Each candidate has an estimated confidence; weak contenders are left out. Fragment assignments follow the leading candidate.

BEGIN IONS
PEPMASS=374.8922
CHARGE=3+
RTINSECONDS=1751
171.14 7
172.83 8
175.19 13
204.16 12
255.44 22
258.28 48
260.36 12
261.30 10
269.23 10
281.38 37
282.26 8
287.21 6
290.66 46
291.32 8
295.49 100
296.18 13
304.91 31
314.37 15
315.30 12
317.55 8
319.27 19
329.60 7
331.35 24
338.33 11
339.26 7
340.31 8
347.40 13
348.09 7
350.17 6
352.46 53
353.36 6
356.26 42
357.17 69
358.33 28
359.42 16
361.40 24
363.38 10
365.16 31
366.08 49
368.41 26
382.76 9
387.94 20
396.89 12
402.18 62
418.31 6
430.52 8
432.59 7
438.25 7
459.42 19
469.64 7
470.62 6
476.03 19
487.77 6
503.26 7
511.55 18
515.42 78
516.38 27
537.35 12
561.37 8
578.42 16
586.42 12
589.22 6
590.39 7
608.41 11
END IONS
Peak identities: 331.35 -> y(3), 402.18 -> y(4), 515.42 -> y(5), 258.28 -> y(5)++, 586.42 -> y(6), 476.03 -> y(9)++, 511.55 -> y(10)++, 438.25 -> b(4), 537.35 -> b(5), 269.23 -> b(5)++, 608.41 -> b(6), 304.91 -> b(6)++, 361.40 -> b(7)++, 396.89 -> b(8)++, 590.39 -> b(6)-H2O, 260.36 -> y(2) or b(5)-H2O++, 516.38 -> y(5) iso1
Peptide: TAHQVALAALK - very high
PTMs: none
Chemical formula: C50H87N15O14
Error: -0.8 ppm
Matched intensity: 33%
Source protein: Arginine--tRNA ligase (argS, A0A1M5ZLJ9)
Protein positions: 431-441

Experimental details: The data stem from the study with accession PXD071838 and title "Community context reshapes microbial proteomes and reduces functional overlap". Proteolytic enzyme: trypsin. These are CID spectra. Expect fragment mass errors of up to 0.5 m/z.